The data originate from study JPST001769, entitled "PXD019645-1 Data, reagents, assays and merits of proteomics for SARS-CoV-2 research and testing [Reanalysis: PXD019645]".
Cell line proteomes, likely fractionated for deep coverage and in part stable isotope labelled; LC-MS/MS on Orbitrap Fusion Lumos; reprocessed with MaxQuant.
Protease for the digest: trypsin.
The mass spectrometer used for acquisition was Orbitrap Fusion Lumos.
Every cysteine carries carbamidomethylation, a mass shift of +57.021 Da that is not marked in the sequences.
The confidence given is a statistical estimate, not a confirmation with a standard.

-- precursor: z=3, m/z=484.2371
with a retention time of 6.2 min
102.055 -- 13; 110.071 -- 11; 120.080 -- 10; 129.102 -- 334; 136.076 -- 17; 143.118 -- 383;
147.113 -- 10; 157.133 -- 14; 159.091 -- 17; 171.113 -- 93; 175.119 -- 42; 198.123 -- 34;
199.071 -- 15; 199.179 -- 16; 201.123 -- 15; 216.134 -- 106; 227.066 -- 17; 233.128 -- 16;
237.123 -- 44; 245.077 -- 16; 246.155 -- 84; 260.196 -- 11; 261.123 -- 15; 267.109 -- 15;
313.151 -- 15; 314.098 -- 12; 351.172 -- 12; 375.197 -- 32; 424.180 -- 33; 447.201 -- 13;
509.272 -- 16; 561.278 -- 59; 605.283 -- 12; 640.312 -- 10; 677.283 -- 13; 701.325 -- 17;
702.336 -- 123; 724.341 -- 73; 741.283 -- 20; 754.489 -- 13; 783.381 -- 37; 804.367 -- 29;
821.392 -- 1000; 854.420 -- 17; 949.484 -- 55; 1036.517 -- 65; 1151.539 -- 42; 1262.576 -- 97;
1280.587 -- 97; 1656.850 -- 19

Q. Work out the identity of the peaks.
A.
ion	m/z
y1	175.119
y2	246.155
y3	375.197
y4	561.278
y5	724.341
y6	821.392
y7	949.484
y8	1036.517
y9	1151.539
y10	1280.587
b2	171.113
y6-17	804.367
y10-18	1262.576
a2	143.118
int. SK-18	198.123
int. SK	216.134
int. ED-18	227.066
int. PY-28	233.128
int. ED	245.077
int. PY	261.123
int. PYW	447.201
imm(E)	102.055
imm(Y)	136.076
imm(W)	159.091

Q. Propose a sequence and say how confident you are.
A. AVEDSKPYWEAR
Estimated confidence: very high, 99%

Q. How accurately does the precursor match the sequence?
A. Theoretical m/z 484.2369; mass error +0.4 ppm.